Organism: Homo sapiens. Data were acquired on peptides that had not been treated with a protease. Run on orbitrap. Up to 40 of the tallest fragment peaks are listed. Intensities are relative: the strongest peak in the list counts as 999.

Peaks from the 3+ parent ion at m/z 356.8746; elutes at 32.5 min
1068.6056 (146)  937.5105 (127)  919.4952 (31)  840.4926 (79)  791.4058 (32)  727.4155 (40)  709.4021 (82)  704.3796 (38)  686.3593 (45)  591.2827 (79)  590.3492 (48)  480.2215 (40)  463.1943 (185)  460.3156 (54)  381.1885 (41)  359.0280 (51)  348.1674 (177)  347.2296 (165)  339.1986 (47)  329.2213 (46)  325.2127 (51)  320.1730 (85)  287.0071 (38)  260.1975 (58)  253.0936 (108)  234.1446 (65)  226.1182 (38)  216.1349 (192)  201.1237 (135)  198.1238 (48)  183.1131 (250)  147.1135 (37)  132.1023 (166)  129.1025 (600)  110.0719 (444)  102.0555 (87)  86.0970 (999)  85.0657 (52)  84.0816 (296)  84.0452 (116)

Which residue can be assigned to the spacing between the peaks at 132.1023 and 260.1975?
The residue matching the gap of 128.0952 is lysine (K), residue mass 128.0950.

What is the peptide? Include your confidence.
1) EVHDKLSKL [99%]

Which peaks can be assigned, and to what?
imm. E-H2O = 84.0452; imm. K-NH3 = 84.0816; imm. L/I = 86.0970; a1 = 102.0555; imm. H = 110.0719; y1 = 132.1023; internal SK-H2O = 198.1238; a2 = 201.1237; internal SK = 216.1349; internal HD = 253.0936; y2 = 260.1975; y3-H2O = 329.2213; y3 = 347.2296; b3-H2O = 348.1674; internal HDK = 381.1885; y4 = 460.3156; b4-H2O = 463.1943; b6-H2O = 704.3796; b7-H2O = 791.4058; y7 = 840.4926; b8-H2O = 919.4952; b8 = 937.5105; precursor = 1068.6056

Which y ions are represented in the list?
y1, y2, y3, y4 and y7.

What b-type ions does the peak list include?
b8.

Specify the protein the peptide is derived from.
Dystonin (DST, Q03001), residues 5628 to 5636.